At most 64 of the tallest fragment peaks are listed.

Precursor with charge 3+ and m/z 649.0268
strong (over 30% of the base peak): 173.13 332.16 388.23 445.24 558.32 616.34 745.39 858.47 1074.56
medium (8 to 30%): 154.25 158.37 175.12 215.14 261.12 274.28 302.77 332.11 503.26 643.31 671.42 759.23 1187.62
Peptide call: SIPYALLLSELEIDNVR (99%)
Mods: none
Molecular formula: C88H145N21O28
Intensity explained: 75%
Backbone bonds with an ion: 7 of 16
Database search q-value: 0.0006
Organism: Drosophila melanogaster
Measured neutral mass: 1944.059 Da
Order taken from the database: S1-L7, L8-E10, N15-V16
Ion assignments: 175.12 is y(1) | 388.23 is y(3) | 503.26 is y(4) | 616.34 is y(5) | 745.39 is y(6) | 858.47 is y(7) | 1187.62 is y(10) | 173.13 is a(2) | 261.12 is int PY | 332.16 is int PYA | 445.24 is int IPYA | 671.42 is int PYALLL

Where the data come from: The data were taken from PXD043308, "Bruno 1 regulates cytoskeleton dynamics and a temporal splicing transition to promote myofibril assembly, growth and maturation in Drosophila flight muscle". organism=Drosophila melanogaster. The sample: material: flight muscle. Proteins were subjected to digestion with trypsin. Acquisition: HCD on Q Exactive HF.